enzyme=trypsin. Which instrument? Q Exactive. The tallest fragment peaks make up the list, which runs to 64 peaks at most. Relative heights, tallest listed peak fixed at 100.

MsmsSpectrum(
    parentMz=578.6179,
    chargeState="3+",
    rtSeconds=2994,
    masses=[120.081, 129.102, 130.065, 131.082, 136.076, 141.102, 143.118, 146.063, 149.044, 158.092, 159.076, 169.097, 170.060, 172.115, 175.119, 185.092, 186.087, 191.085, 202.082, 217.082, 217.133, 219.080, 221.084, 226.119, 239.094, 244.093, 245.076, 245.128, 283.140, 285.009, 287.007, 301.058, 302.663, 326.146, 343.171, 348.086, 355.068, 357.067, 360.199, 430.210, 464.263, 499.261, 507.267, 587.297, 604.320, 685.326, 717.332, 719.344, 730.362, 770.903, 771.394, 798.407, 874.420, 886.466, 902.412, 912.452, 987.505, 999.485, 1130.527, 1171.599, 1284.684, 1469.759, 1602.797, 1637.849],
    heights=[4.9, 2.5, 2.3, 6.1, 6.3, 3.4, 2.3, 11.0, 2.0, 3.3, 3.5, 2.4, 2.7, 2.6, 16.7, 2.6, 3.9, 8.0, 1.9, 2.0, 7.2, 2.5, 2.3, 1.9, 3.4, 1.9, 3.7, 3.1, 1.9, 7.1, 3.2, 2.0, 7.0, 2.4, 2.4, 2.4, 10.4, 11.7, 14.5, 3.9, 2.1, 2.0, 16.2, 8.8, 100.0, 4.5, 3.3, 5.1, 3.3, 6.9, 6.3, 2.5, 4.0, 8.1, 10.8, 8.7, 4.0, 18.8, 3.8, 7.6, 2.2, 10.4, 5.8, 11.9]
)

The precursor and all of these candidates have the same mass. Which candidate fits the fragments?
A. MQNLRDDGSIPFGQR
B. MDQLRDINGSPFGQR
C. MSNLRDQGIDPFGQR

The answer is C.

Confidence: 0.99
Ion assignments:
120.081 immonium F
158.092 y1-NH3
175.119 y1
186.087 QG internal
191.085 a2
202.082 SN internal
217.133 PF-CO internal
219.080 b2
244.093 DQ internal
245.128 PF internal
302.663 y5 2+
343.171 y3-NH3
360.199 y3
430.210 PFGQ internal
499.261 NLRD internal
507.267 y4
587.297 y5-NH3
604.320 y5
717.332 b6
719.344 y6
874.420 a8
902.412 b8
1130.527 b10
1602.797 y14
Likely also present: SADECAVPAGGALAVDRHEFAAR [z=4] - b2 159.076, y4 464.263, y6 730.362, y7 886.466, y10 1171.599, y11 1284.684, y14 1469.759, y16 1637.849